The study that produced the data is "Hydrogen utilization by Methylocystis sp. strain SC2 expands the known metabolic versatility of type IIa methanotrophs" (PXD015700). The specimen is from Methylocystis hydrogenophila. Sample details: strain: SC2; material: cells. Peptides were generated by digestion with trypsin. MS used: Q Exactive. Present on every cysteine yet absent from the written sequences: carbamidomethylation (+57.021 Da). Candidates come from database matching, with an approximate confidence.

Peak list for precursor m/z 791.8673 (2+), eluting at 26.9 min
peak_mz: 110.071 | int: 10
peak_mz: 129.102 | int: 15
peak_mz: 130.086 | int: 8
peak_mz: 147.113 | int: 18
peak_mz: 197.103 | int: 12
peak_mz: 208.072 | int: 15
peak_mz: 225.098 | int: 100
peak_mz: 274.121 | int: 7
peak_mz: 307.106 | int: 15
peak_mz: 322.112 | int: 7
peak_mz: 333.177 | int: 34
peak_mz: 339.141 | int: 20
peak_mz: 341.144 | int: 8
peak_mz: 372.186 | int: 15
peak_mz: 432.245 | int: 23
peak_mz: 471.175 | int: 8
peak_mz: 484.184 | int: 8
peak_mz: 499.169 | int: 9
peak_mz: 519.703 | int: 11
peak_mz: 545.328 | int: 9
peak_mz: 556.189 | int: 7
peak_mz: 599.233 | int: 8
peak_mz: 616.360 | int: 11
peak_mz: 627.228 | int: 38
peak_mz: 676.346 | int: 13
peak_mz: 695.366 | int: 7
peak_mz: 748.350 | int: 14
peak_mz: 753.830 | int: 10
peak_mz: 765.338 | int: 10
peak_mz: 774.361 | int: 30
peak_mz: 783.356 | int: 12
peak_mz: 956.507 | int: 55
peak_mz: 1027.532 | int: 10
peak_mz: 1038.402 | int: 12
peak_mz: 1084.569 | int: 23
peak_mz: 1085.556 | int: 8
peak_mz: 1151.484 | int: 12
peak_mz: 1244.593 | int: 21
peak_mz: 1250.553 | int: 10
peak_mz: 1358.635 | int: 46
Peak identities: 147.113 y1+ +K, 333.177 y3+ +GQ(+0.98), 432.245 y4+ +V, 545.328 y5+ +L, 616.360 y6+ +A, 956.507 y9+ +PNE, 1027.532 y10+ +A, 1084.569 y11+ +G, 1244.593 y12+ +C, 1358.635 y13+ +N, 748.350 y14++ +H, 225.098 b2+ +SH, 339.141 b3+ +N, 499.169 b4+ +C, 556.189 b5+ +G, 627.228 b6+ +A, 484.184 b9++ +PNE, 1038.402 b10+ +A, 519.703 b10++, 1151.484 b11+ +L, 1250.553 b12+ +V, 129.102 y1-H2O+, 130.086 y1-NH3+, 322.112 b3-NH3+, 197.103 a2+, 471.175 a4+, 599.233 a6+, 783.356 prec-NH3++, 341.144 int(PNE), 110.071 imm. H
Shortlist:
* SHNCGAPNEALVGQ(+0.98)K - 0.98
Calculated mass: 1581.7206 Da